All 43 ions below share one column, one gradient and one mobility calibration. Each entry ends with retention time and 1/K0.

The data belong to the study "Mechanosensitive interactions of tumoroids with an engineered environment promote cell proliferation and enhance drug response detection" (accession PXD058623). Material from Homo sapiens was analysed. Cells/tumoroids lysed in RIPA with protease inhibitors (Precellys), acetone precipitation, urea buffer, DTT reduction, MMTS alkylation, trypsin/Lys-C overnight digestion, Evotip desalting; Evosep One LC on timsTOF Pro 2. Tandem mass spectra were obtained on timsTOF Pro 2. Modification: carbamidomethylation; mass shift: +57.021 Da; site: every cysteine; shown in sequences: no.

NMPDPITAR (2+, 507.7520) RT 18.0 min; 1/K0 = 0.797
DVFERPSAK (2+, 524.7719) RT 11.2 min; 1/K0 = 0.796
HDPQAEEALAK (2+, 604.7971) RT 8.8 min; 1/K0 = 0.876
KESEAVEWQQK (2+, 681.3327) RT 10.5 min; 1/K0 = 0.898
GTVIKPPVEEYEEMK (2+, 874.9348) RT 23.7 min; 1/K0 = 1.074
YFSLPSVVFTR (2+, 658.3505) RT 38.3 min; 1/K0 = 0.931
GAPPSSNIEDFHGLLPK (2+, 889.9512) RT 29.6 min; 1/K0 = 1.098
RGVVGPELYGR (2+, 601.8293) RT 15.9 min; 1/K0 = 0.916
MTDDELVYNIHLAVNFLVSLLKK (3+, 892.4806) RT 42.1 min; 1/K0 = 1.070
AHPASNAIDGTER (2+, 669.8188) RT 7.1 min; 1/K0 = 0.904
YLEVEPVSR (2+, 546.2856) RT 18.9 min; 1/K0 = 0.873
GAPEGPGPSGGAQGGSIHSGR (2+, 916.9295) RT 7.9 min; 1/K0 = 1.036
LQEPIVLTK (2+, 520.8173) RT 23.8 min; 1/K0 = 0.824
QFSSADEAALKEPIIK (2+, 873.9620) RT 24.0 min; 1/K0 = 1.107
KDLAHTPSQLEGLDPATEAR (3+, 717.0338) RT 20.6 min; 1/K0 = 0.869
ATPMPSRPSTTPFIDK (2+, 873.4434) RT 20.1 min; 1/K0 = 1.058
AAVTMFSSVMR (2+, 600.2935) RT 31.0 min; 1/K0 = 0.858
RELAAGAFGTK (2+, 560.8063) RT 12.7 min; 1/K0 = 0.860
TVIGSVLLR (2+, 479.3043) RT 30.1 min; 1/K0 = 0.807
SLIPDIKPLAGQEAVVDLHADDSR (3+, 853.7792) RT 32.7 min; 1/K0 = 1.062
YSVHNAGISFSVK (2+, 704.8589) RT 21.7 min; 1/K0 = 0.953
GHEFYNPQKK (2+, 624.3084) RT 7.4 min; 1/K0 = 0.899
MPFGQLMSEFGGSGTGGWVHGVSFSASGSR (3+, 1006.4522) RT 40.5 min; 1/K0 = 1.034
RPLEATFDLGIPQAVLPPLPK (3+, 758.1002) RT 39.7 min; 1/K0 = 1.059
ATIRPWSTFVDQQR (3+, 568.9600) RT 27.9 min; 1/K0 = 0.797
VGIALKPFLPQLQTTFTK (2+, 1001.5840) RT 37.6 min; 1/K0 = 1.186
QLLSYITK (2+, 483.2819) RT 26.3 min; 1/K0 = 0.808
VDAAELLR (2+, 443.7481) RT 24.9 min; 1/K0 = 0.776
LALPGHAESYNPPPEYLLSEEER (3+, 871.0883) RT 30.8 min; 1/K0 = 0.951
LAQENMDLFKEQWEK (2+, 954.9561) RT 29.5 min; 1/K0 = 1.135
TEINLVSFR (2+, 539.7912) RT 30.3 min; 1/K0 = 0.843
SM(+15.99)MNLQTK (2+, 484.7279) RT 9.7 min; 1/K0 = 0.789
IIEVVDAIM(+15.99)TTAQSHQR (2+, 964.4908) RT 29.0 min; 1/K0 = 1.207
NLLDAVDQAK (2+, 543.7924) RT 26.5 min; 1/K0 = 0.846
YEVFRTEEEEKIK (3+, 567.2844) RT 15.0 min; 1/K0 = 0.796
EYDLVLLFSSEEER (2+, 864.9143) RT 41.0 min; 1/K0 = 1.058
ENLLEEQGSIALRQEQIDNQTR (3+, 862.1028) RT 28.9 min; 1/K0 = 0.954
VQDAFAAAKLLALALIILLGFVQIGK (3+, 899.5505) RT 42.3 min; 1/K0 = 1.148
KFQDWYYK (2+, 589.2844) RT 19.8 min; 1/K0 = 0.890
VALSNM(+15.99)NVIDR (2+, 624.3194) RT 16.7 min; 1/K0 = 0.896
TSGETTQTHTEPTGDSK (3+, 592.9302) RT 5.5 min; 1/K0 = 0.756
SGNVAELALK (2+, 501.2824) RT 20.8 min; 1/K0 = 0.795
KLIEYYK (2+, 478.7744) RT 13.0 min; 1/K0 = 0.813